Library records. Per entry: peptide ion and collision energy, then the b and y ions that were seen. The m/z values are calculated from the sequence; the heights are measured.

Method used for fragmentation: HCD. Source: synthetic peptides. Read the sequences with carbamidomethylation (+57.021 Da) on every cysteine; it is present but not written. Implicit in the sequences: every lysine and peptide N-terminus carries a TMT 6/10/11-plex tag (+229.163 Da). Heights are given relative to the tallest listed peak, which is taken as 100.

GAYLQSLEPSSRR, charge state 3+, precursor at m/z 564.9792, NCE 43
175.119	43	y1
209.630	1	y3++
287.192	6	b1
301.672	28	y5++
358.229	39	b2
366.193	4	y6++
418.252	2	y3
422.735	1	y7++
466.251	2	y8++
505.284	3	y4
521.292	100	b3
530.281	1	y9++
586.823	1	y10++
602.337	17	y5
634.376	46	b4
731.379	3	y6
759.909	1	b12++
762.435	18	b5
844.464	1	y7
849.467	12	b6
931.496	2	y8
962.551	1	b7

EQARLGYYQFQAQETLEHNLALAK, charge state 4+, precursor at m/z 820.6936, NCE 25
447.313	50	y2
560.397	50	y3
631.434	100	y4
808.071	50	b18+++
846.085	100	b19+++
883.780	100	b20+++
907.459	100	b21+++
1143.074	50	b17++

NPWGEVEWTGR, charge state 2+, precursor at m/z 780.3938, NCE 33
175.119	11	y1
232.140	4	y2
333.188	5	y3
344.213	84	b1
441.266	9	b2
519.267	23	y4
608.791	7	y10++
627.345	8	b3
648.310	6	y5
684.367	5	b4
747.378	14	y6
813.409	20	b5
876.421	4	y7
912.478	13	b6
933.442	21	y8
1041.520	28	b7
1119.522	13	y9
1216.575	100	y10
1227.600	5	b8
1328.647	1	b9

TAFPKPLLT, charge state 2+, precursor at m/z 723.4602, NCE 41
120.066	1	y1
233.150	4	y2
331.218	42	b1
402.255	84	b2
443.286	12	y4
502.321	62	b5++
549.323	100	b3
550.847	10	b6++
607.389	39	b7++
646.376	5	b4
663.931	9	b8++
800.544	10	y5
897.597	41	y6
1003.634	4	b5
1044.666	7	y7
1115.703	5	y8

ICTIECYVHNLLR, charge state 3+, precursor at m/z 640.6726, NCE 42
175.119	66	y1
288.203	12	y2
326.698	44	y5++
343.254	50	b1
401.287	16	y3
503.285	57	b2
515.330	75	y4
604.333	100	b3
652.389	100	y5
717.417	57	b4
751.457	43	y6
760.365	5	b10++
846.459	67	b5
914.521	31	y7
1006.490	30	b6
1074.551	20	y8
1169.553	12	b7
1203.594	13	y9

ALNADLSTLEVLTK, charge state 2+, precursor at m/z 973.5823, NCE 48
301.207	100	b1
376.276	30	y1
414.291	39	b2
477.323	25	y2
528.334	49	b3
590.407	11	y3
599.371	13	b4
689.476	7	y4
714.398	93	b5
818.518	3	y5
827.482	13	b6
914.514	12	b7
1015.562	8	b8
1128.646	3	b9
1257.689	5	b10

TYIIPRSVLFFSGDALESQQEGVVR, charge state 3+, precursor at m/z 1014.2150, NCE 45
175.119	73	y1
274.187	8	y2
331.218	40	b1
430.277	47	y4
487.305	8	b6++
494.281	71	b2
530.821	5	b7++
559.320	13	y5
580.355	9	b8++
607.365	100	b3
636.898	9	b9++
687.378	6	y6
710.432	13	b10++
720.449	100	b4
783.966	8	b11++
815.437	4	y7
902.469	29	y8
913.506	63	b14++
949.025	16	b15++
1005.567	4	b16++
1031.512	11	y9
1070.088	7	b17++
1113.604	4	b18++
1144.596	11	y10
1215.633	40	y11
1387.681	6	y13
1474.713	7	y14
1621.782	5	y15
1826.005	6	b14

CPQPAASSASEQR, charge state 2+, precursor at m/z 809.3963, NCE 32
175.119	12	y1
303.178	22	y2
390.201	94	b1
502.244	4	y10++
614.799	5	y12++
615.312	37	b3
764.353	7	y7
783.402	4	b5
835.390	6	y8
854.439	7	b6
941.471	5	b7
1003.480	50	y10
1028.503	4	b8
1099.540	4	b9
1186.572	5	b10
1228.592	100	y12
1443.674	6	b12

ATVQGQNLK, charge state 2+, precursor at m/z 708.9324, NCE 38
301.207	46	b1
376.276	100	y1
402.255	67	b2
489.360	32	y2
501.323	38	b3
603.403	26	y3
629.382	42	b4
686.403	27	b5
731.461	13	y4
788.483	42	y5
814.462	19	b6
916.541	27	y6
928.505	28	b7
1015.610	22	y7
1041.589	13	b8
1116.657	26	y8

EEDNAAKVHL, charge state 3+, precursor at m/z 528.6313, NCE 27
269.161	33	y2
363.247	4	y4++
368.229	7	y3
398.766	4	y5++
434.284	2	y6++
488.255	2	b2
548.819	2	y8++
603.282	16	b3
608.832	53	b7++
658.367	100	b8++
717.325	7	b4
725.487	5	y4
726.896	2	b9++
788.362	5	b5
796.524	3	y5
859.399	2	b6

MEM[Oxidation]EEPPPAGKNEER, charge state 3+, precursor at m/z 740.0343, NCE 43
175.119	80	y1
304.162	62	y2
361.211	26	b1
433.204	5	y3
452.756	2	y5++
481.267	4	y6++
490.253	36	b2
516.785	4	y7++
547.247	8	y4
565.312	34	y8++
613.838	100	y9++
637.289	21	b3
662.365	90	y10++
726.886	3	y11++
766.331	21	b4
791.407	3	y12++
895.374	18	b5
904.505	2	y5
961.526	11	y6
1032.564	11	y7
1129.616	50	y8
1226.669	36	y9
1323.722	24	y10
1452.764	2	y11